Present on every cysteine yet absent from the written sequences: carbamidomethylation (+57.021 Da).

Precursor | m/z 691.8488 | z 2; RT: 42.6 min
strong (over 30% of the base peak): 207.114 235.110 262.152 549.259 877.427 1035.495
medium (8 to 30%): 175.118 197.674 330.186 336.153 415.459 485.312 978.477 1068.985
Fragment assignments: 1035.495 y10, 549.259 y5, 235.110 b2, 207.114 a2, 877.427 y8, 262.152 y2, 978.477 y9, 175.118 y1, 330.186 b3-H2O
Suggested sequence: FSIGTNTIGTESR
Estimated probability: 99%
Modifications: none; Monoisotopic mass: 1381.6838 Da; Precursor mass error: -0.5 ppm; Intensity explained: 79%; Cleavages seen: 7 of 12; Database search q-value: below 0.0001; Observed mass: 1381.683 Da

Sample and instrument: The origin of the sample is Mycobacterium tuberculosis. Recorded for this sample: material: cells; medium: Middlebrook 7H9 with OADC; extract: whole-cell lysate, in-gel trypsin digest. The protease here was trypsin. Instrument of acquisition: Q Exactive.